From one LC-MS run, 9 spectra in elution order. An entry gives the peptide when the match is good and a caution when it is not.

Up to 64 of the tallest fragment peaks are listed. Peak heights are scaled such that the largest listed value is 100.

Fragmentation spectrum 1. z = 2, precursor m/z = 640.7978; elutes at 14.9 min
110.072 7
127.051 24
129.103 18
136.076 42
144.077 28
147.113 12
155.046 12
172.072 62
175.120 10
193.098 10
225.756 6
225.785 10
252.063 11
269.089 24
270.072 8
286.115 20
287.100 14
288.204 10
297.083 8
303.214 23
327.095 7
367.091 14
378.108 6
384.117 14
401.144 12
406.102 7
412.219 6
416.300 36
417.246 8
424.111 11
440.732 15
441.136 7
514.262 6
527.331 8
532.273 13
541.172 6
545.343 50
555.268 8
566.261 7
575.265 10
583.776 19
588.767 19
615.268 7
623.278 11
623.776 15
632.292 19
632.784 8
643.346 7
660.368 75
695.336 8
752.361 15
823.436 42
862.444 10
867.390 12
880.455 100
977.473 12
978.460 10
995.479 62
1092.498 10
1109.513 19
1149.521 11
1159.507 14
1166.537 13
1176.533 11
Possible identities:
#1 NGNDGYDEIRK | 0.99
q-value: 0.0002
Observed mass: 1279.581 Da
Order not shown by the fragments: none
Explained peaks:
mz,ion
129.103,y1-H2O
136.076,imm(Y)
144.077,a2
147.113,y1
155.046,b2-NH3
172.072,b2
269.089,b3-NH3
286.115,b3
287.100,internal GND
303.214,y2
384.117,b4-NH3
401.144,b4
412.219,y6²⁺
416.300,y3
440.732,y7²⁺
441.136,b5-NH3
514.262,internal DEIR
527.331,y4-H2O
545.343,y4
555.268,y9²⁺
575.265,y10-NH3²⁺
583.776,y10²⁺
632.292,precursor-NH3²⁺
643.346,y5-NH3
660.368,y5
823.436,y6
862.444,y7-H2O
880.455,y7
977.473,y8-H2O
978.460,y8-NH3
995.479,y8
1092.498,y9-NH3
1109.513,y9
1149.521,y10-NH3
1166.537,y10

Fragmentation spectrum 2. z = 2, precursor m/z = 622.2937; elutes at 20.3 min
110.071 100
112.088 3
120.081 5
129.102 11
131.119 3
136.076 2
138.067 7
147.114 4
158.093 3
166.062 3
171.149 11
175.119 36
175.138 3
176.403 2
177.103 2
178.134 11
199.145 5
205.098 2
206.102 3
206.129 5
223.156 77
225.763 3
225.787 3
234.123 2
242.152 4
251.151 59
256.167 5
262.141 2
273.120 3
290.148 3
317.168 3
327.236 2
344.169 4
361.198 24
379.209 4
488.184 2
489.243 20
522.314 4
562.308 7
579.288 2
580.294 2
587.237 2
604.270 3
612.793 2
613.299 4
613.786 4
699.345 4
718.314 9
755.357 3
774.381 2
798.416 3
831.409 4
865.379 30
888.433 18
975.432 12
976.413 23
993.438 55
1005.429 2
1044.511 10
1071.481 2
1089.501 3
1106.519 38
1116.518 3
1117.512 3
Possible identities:
#1 HLQFNDQADR | 0.99
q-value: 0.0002
Observed mass: 1242.573 Da
Order not shown by the fragments: Q7-A8
Explained peaks:
mz,ion
110.071,imm(H)
112.088,imm(R-NH3)
120.081,imm(F)
158.093,y1-NH3
175.119,y1
223.156,a2
242.152,internal LQ
251.151,b2
273.120,y2-NH3
290.148,y2
361.198,b3-H2O
379.209,b3
489.243,y4
587.237,y5-NH3
604.270,y5
613.786,precursor-NH3²⁺
718.314,y6
755.357,b6
865.379,y7
975.432,y8-H2O
976.413,y8-NH3
993.438,y8
1089.501,y9-NH3
1106.519,y9

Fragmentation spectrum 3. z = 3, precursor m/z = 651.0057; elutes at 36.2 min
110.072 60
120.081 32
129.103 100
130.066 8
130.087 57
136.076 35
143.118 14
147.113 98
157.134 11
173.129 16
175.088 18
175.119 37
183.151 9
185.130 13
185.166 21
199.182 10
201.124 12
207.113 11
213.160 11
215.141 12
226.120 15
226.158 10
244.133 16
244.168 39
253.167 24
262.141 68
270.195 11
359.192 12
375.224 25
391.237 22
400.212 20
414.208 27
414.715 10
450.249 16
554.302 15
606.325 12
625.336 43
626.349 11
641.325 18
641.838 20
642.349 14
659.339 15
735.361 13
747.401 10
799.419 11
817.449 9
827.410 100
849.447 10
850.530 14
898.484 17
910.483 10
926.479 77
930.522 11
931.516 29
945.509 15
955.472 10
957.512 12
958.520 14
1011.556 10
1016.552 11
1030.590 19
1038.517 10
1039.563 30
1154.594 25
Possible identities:
#1 AVNHIWQVGTSVTAGAPDK | 0.90
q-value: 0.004
Observed mass: 1949.995 Da
Order not shown by the fragments: A1-Q7, V8-V12, T13-A14, G15-A16
Explained peaks:
mz,ion
110.072,imm(H)
129.103,y1-H2O
130.087,y1-NH3
143.118,a2
147.113,y1
226.120,internal GAP
244.133,y5²⁺
262.141,y2
359.192,y3
414.715,y9-NH3²⁺
641.325,y7-H2O
659.339,y7
849.447,b7

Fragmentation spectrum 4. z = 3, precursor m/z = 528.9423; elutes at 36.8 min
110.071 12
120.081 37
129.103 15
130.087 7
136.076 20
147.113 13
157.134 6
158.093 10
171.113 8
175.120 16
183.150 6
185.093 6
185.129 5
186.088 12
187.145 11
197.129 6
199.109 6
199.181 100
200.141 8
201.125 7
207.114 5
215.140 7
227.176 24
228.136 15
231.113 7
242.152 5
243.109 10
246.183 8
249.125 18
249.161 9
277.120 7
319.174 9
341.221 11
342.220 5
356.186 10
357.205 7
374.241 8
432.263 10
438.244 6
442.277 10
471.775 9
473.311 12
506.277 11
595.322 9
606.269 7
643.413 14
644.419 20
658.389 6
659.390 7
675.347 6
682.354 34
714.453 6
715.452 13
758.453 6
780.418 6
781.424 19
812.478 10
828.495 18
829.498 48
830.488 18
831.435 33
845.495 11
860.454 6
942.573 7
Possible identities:
#1 EGHAQTVAATLAM(ox)LR | 0.60
Observed mass: 1583.805 Da
Explained peaks:
mz,ion
110.071,imm(H)
158.093,y1-NH3
175.120,y1
442.277,y4-CH4SO
506.277,y4
606.269,b6-H2O
Likely also present: LINAGIVQVK (2+), giving y1 147.113, b2 227.176, y2 246.183, y3 374.241, y4 473.311, y6 643.413, y7 714.453, y8 828.495

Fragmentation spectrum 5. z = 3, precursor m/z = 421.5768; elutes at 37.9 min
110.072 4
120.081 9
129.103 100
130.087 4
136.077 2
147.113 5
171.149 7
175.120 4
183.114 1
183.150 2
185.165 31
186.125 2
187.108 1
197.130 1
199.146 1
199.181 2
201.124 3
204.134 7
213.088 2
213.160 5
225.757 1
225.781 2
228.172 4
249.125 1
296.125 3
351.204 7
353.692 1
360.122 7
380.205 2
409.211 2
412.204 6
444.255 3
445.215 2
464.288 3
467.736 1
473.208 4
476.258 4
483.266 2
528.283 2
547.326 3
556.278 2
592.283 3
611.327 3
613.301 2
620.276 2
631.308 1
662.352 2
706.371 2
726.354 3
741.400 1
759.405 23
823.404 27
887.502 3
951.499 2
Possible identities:
#1 LVVKPDM(ox)LFGK | 0.99
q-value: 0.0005
Observed mass: 1261.709 Da
Order not shown by the fragments: L1-V2
Explained peaks:
mz,ion
120.081,imm(F)
129.103,y1-H2O
130.087,y1-NH3
147.113,y1
185.165,a2
186.125,y2-H2O
187.108,y2-NH3
204.134,y2
213.160,b2
351.204,y3
360.122,internal PDM(ox)
380.205,y7-CH4SO²⁺
412.204,y7²⁺
444.255,y8-CH4SO²⁺
464.288,y4
467.736,y8-NH3²⁺
473.208,internal PDM(ox)L
476.258,y8²⁺
547.326,y5-CH4SO
611.327,y5
620.276,internal PDM(ox)LF
662.352,y6-CH4SO
726.354,y6
759.405,y7-CH4SO
823.404,y7
887.502,y8-CH4SO
951.499,y8

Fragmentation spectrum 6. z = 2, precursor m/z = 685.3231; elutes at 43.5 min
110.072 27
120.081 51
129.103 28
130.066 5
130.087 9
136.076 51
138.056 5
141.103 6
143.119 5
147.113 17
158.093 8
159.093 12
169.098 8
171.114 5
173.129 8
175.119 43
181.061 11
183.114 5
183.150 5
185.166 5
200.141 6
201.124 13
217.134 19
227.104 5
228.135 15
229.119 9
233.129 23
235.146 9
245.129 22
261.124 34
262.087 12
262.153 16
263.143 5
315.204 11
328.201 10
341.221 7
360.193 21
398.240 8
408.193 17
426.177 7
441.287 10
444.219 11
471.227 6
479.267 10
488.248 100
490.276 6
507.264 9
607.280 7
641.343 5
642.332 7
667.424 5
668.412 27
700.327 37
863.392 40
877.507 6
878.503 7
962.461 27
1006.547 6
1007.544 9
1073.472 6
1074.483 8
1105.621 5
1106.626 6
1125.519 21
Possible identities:
#1 FPYVYPDPESR | 0.99
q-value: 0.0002
Observed mass: 1368.632 Da
Order not shown by the fragments: F1-P2, P6-D7, P8-E9
Explained peaks:
mz,ion
120.081,imm(F)
136.076,imm(Y)
158.093,y1-NH3
175.119,y1
217.134,a2
227.104,internal PE
233.129,internal PY-CO
245.129,b2
261.124,internal PY
262.153,y2
360.193,internal PYV
408.193,b3
479.267,a4
488.248,y4
507.264,b4
700.327,y6
863.392,y7
962.461,y8
1125.519,y9

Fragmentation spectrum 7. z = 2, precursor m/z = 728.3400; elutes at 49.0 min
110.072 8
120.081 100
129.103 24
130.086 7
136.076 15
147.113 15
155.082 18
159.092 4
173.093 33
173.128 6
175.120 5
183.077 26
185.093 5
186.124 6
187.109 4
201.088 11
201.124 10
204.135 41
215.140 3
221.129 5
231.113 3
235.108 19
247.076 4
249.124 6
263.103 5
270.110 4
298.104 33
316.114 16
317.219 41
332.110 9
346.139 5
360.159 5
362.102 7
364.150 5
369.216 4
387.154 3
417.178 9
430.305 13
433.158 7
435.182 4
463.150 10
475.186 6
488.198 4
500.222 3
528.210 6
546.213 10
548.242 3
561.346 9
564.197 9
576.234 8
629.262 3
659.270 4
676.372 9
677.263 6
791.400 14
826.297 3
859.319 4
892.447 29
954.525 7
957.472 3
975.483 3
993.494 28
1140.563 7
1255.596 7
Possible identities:
#1 EADFTTDDMILGK | 0.99
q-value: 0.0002
Observed mass: 1454.665 Da
Order not shown by the fragments: E1-A2
Explained peaks:
mz,ion
120.081,imm(F)
129.103,y1-H2O
130.086,y1-NH3
147.113,y1
173.093,a2
183.077,b2-H2O
186.124,y2-H2O
187.109,y2-NH3
201.088,b2
204.135,y2
221.129,internal FT-CO
231.113,internal FT-H2O
235.108,internal DF-CO
247.076,internal DM
249.124,internal FT
263.103,internal DF
298.104,b3-H2O
316.114,b3
317.219,y3
332.110,internal TDD
346.139,internal DFT-H2O
360.159,internal DMI
362.102,internal DDM
364.150,internal DFT
430.305,y4
433.158,internal TTDD
463.150,internal TDDM
475.186,internal DDMI
561.346,y5
676.372,y6
791.400,y7
892.447,y8
975.483,y9-H2O
993.494,y9
1140.563,y10
1255.596,y11

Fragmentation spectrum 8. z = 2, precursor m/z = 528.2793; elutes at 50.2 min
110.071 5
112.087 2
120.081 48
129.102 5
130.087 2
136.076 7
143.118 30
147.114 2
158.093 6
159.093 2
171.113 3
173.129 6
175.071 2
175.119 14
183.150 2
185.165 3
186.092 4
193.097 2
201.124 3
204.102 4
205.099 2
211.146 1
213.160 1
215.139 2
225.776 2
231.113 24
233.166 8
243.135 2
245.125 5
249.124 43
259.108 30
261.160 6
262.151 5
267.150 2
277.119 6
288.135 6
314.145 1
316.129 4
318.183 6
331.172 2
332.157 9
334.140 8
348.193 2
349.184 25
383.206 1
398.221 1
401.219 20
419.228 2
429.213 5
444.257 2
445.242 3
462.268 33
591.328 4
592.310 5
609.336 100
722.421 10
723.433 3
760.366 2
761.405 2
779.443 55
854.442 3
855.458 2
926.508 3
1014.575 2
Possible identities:
#1 EFGIFLSSR | 0.99
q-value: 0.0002
Observed mass: 1054.544 Da
Order not shown by the fragments: none
Explained peaks:
mz,ion
112.087,imm(R-NH3)
120.081,imm(F)
143.118,internal GI-CO
158.093,y1-NH3
171.113,internal GI
173.129,internal LS-CO
175.071,internal SS
175.119,y1
201.124,internal LS
205.099,internal FG
233.166,internal IF-CO
245.125,y2-NH3
249.124,a2
259.108,b2-H2O
261.160,internal IF
262.151,y2
277.119,b2
316.129,b3-H2O
318.183,internal FGI
331.172,y3-H2O
332.157,y3-NH3
334.140,b3
348.193,internal FLS
349.184,y3
429.213,b4-H2O
444.257,y4-H2O
445.242,y4-NH3
462.268,y4
591.328,y5-H2O
592.310,y5-NH3
609.336,y5
722.421,y6
779.443,y7
926.508,y8

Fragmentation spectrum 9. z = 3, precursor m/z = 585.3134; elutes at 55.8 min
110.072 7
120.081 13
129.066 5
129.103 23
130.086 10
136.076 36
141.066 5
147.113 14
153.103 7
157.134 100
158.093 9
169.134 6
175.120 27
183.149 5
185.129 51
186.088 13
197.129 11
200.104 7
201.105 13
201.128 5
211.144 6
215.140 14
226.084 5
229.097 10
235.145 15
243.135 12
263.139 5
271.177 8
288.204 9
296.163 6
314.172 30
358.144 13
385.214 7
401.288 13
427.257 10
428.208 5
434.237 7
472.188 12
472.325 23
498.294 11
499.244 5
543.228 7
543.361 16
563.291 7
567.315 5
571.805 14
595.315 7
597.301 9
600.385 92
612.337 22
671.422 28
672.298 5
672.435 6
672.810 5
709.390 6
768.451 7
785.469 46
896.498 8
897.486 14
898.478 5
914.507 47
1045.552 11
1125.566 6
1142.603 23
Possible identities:
#1 AIELANPMENAGAALIR | 0.99
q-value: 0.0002
Observed mass: 1752.918 Da
Order not shown by the fragments: A1-I2
Explained peaks:
mz,ion
129.066,internal AG
157.134,a2
158.093,y1-NH3
175.120,y1
185.129,b2
186.088,internal AN
200.104,internal AGA
215.140,internal IE-CO
243.135,internal IE
271.177,y2-NH3
288.204,y2
296.163,b3-H2O
314.172,b3
358.144,internal PME
401.288,y3
427.257,b4
472.188,internal NPME
472.325,y4
498.294,b5
543.228,internal PMENA
543.361,y5
563.291,y11-NH3²⁺
571.805,y11²⁺
595.315,b6-NH3
600.385,y6
612.337,b6
671.422,y7
709.390,b7
785.469,y8
896.498,y9-H2O
897.486,y9-NH3
914.507,y9
1045.552,y10
1125.566,y11-NH3
1142.603,y11

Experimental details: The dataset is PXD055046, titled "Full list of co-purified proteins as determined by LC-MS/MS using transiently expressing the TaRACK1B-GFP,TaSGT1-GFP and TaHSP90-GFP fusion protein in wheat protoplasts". The biological material was derived from Triticum aestivum. Protein cleavage by trypsin. Fragmentation technique: HCD.